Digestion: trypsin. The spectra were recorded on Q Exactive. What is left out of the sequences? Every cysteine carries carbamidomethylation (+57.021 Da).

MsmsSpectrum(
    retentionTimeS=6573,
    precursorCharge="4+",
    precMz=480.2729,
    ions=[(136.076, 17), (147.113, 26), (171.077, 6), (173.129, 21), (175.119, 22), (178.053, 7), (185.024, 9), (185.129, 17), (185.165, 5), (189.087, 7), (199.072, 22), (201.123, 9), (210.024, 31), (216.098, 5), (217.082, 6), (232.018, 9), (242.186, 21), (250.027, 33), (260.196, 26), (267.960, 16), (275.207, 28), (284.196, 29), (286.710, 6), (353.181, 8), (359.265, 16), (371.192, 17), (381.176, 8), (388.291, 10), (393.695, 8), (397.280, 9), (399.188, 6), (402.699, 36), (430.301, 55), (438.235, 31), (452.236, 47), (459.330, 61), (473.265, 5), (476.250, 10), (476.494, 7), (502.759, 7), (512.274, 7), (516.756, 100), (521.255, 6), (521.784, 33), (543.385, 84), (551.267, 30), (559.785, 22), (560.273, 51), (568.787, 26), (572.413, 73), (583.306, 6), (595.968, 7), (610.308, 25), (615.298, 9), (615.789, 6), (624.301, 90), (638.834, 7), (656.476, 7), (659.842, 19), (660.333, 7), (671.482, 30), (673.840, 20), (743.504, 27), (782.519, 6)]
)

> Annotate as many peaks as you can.
y(1)	147.113
y(2)	275.207
y(3)	388.291
y(4)	459.330
y(5)	572.413
y(5)++	286.710
y(6)	671.482
b(7)++	402.699
b(8)++	452.236
b(9)++	516.756
b(10)++	560.273
b(11)++	624.301
b(12)++	673.840
y(7)-NH3	782.519
b(7)-H2O++	393.695
b(10)-H2O++	551.267
b(11)-H2O++	615.298
b(11)-NH3++	615.789
int ST-H2O	171.077
int IA	185.129
int ST	189.087
int ES-H2O	199.072
int SQ	216.098
int ES	217.082
int LK	242.186
int VIA	284.196
int VIAL	397.280

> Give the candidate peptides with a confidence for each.
RRESSTSVESQVIALKK
Posterior probability: 0.99
Not ruled out: -

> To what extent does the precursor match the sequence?
The error is -1.0 ppm, given a calculated m/z of 480.2734.

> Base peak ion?
The ion observed at m/z 516.756 is b(9)++. It represents the first 9 residues (RRESSTSVE), charge 2+.

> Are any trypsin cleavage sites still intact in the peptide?
The number of missed sites is 3: after R1, R2 and K16.

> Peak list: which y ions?
y1, y2, y3, y4, y5 and y6.